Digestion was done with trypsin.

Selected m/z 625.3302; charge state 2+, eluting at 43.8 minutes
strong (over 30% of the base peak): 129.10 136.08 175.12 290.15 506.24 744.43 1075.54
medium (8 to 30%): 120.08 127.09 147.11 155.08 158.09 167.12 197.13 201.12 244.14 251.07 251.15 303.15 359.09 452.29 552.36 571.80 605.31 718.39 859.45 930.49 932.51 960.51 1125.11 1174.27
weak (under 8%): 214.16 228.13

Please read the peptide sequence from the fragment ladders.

Precursor neutral mass is 1248.646 Da (m/z 625.3302, charge state 2+).

y series, read from the C-terminus, beginning at water plus a proton (19.018):
y1 175.12: +156.10 = R
y2 290.15: +115.03 = D
y? 744.43: +454.28 = an unresolved gap
y? 859.45: +115.02 = D
y? 930.49: +71.04 = A
Step from the last y ion to MH+: 319.16 = a gap that fits R + Y (order open)

The b ladder begins at 1.007 (a proton) and is read from the N-terminus:
b? 506.24: +505.23 = an unresolved gap
b? 605.31: +99.07 = V
b? 718.39: +113.08 = L/I
b? 960.51: +242.12 = a gap that fits E + L/I, or K + N, or N + Q (order open)
b? 1075.54: +115.03 = D
MH+ less water exceeds the last b ion by 156.10, corresponding to R

Combined: {319.16}ADVL{242.12}DR. These steps give only the mass of each gap. L is written for L/I.

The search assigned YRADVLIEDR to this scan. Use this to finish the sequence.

- YR: calculated 319.164, observed 319.16
- IE: calculated 242.127, observed 242.12
Its calculated mass is 1248.646 Da, and the precursor gives 1248.646.

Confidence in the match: 99%
Explained peaks: 136.08 [imm. Y] | 158.09 [y1-17] | 175.12 [y1] | 290.15 [y2] | 303.15 [b2-17] | 506.24 [b4] | 605.31 [b5] | 718.39 [b6] | 744.43 [y6] | 859.45 [y7] | 930.49 [y8] | 960.51 [b8] | 1075.54 [b9]